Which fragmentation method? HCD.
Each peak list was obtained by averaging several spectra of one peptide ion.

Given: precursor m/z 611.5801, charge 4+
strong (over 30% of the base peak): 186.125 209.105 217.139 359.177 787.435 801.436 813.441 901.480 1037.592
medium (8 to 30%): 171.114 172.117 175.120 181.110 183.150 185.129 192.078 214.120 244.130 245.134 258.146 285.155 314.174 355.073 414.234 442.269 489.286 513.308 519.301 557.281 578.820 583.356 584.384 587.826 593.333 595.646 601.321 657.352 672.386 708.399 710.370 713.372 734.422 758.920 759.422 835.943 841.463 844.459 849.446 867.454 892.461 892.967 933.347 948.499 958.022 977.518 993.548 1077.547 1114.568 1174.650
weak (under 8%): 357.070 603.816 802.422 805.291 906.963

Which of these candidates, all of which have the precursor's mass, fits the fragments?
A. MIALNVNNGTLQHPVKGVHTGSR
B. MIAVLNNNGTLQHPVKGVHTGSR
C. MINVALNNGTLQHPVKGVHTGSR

The answer is C.

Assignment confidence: 99%
Peak assignments:
171.114 internal-VA
175.120 y1
185.129 internal-AL
186.125 internal-KG
214.120 internal-NV
217.139 a2
245.134 b2
285.155 internal-NVA
359.177 b3
519.301 y10++
557.281 y5
578.820 y11-H2O++
587.826 y11++
601.321 y17+++
708.399 y13++
713.372 y7
758.920 y14++
759.422 y14++ iso1
787.435 y15++
835.943 y16-NH3++
841.463 y8
844.459 y16++
892.967 y17-NH3++
901.480 y17++
958.022 y18++
993.548 y19++
1037.592 y10
1174.650 y11